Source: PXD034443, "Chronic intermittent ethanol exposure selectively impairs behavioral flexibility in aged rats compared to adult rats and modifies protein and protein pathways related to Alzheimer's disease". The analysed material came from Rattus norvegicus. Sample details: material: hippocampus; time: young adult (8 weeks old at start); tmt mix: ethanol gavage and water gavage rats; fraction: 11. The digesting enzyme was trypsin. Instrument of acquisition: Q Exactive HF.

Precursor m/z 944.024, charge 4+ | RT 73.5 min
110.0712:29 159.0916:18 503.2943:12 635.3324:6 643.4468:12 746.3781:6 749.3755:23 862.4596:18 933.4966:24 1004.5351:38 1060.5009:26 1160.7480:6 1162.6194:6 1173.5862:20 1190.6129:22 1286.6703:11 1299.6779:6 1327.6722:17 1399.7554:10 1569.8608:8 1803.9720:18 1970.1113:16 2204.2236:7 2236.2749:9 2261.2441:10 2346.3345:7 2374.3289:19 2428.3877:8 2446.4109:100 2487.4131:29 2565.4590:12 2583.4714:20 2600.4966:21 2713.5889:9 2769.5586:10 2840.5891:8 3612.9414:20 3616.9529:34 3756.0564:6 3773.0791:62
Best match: (tmtpro)-GSGENLAAWHPIK(tmtpro)PHGILILGQEQDTLGGR
P(correct): 99%
Next best: none close
Chemical formula: C156[13C]14H272N44[15N]4O48
Theoretical neutral mass: 3772.0670 Da
Matched intensity: 91%
Source protein: Neuronal pentraxin receptor (Nptxr, O35764)
Location: 397-426
Identified fragments:
110.0712 → immonium H
159.0916 → immonium W
503.2943 → y5
635.3324 → b4
643.4468 → internal PIK(tmtpro)
746.3781 → y7
749.3755 → b5
862.4596 → b6
933.4966 → b7
1004.5351 → b8
1060.5009 → y10
1162.6194 → a9
1173.5862 → y11
1190.6129 → b9
1286.6703 → y12
1299.6779 → a10
1327.6722 → b10
1399.7554 → y13
1569.8608 → y15
1803.9720 → y17
1970.1113 → b13
2204.2236 → b15
2236.2749 → y18
2261.2441 → b16
2346.3345 → a17
2374.3289 → b17
2428.3877 → y20-H2O
2446.4109 → y20
2487.4131 → b18
2565.4590 → y21-H2O
2583.4714 → y21
2600.4966 → b19
2713.5889 → b20
2769.5586 → y22
2840.5891 → y23
3773.0791 → p